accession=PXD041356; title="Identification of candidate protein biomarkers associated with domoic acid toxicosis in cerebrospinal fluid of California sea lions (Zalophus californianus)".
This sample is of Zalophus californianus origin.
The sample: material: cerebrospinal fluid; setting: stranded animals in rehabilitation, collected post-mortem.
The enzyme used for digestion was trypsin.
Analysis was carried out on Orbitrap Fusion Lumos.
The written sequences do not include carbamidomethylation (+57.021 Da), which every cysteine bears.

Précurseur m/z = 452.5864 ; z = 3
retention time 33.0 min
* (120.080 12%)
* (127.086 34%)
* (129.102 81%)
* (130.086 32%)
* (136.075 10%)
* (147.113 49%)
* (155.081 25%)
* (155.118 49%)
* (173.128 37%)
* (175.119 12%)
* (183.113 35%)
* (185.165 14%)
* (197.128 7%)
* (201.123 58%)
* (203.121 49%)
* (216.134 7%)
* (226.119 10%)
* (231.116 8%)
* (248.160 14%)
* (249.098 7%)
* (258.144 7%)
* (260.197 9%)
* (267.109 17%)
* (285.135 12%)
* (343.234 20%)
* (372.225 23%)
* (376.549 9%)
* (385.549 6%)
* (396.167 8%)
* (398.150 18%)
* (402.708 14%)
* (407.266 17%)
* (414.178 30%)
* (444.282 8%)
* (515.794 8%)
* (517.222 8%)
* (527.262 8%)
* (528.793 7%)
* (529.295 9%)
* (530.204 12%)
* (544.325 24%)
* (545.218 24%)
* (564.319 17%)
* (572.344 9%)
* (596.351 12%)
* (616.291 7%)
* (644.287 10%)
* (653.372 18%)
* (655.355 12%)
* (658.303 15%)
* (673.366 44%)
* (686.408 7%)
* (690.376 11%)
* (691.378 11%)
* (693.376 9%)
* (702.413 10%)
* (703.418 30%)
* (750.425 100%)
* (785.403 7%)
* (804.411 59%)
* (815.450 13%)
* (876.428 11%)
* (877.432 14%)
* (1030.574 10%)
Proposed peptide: EVPSKEELTPVK - firm, 99%
Chemical formula: C60H102N14O21
Calculated mass: 1354.7344 Da
Error: +2.2 ppm
Cleavages seen: 7 of 11
Source protein: Microtubule-associated protein 1B isoform X1 (MAP1B, A0A6J2E0P3)
Order not fixed by the main ion series: E1-V2, S4-K5, E7-L8, P10-V11
Peak identities:
* (120.080 12%) = none
* (127.086 34%) = none
* (129.102 81%) = y1-H2O
* (130.086 32%) = y1-NH3
* (136.075 10%) = none
* (147.113 49%) = y1
* (155.081 25%) = none
* (155.118 49%) = none
* (173.128 37%) = none
* (175.119 12%) = none
* (183.113 35%) = none
* (185.165 14%) = none
* (197.128 7%) = none
* (201.123 58%) = a2
* (203.121 49%) = none
* (216.134 7%) = none
* (226.119 10%) = none
* (231.116 8%) = none
* (248.160 14%) = none
* (249.098 7%) = none
* (258.144 7%) = none
* (260.197 9%) = none
* (267.109 17%) = none
* (285.135 12%) = none
* (343.234 20%) = y3
* (372.225 23%) = none
* (376.549 9%) = y10+++
* (385.549 6%) = none
* (396.167 8%) = none
* (398.150 18%) = none
* (402.708 14%) = none
* (407.266 17%) = none
* (414.178 30%) = none
* (444.282 8%) = y4
* (515.794 8%) = y9++
* (517.222 8%) = none
* (527.262 8%) = none
* (528.793 7%) = none
* (529.295 9%) = none
* (530.204 12%) = none
* (544.325 24%) = none
* (545.218 24%) = none
* (564.319 17%) = y10++
* (572.344 9%) = none
* (596.351 12%) = none
* (616.291 7%) = none
* (644.287 10%) = none
* (653.372 18%) = none
* (655.355 12%) = none
* (658.303 15%) = none
* (673.366 44%) = none
* (686.408 7%) = y6
* (690.376 11%) = none
* (691.378 11%) = none
* (693.376 9%) = none
* (702.413 10%) = none
* (703.418 30%) = none
* (750.425 100%) = none
* (785.403 7%) = none
* (804.411 59%) = none
* (815.450 13%) = y7
* (876.428 11%) = none
* (877.432 14%) = none
* (1030.574 10%) = y9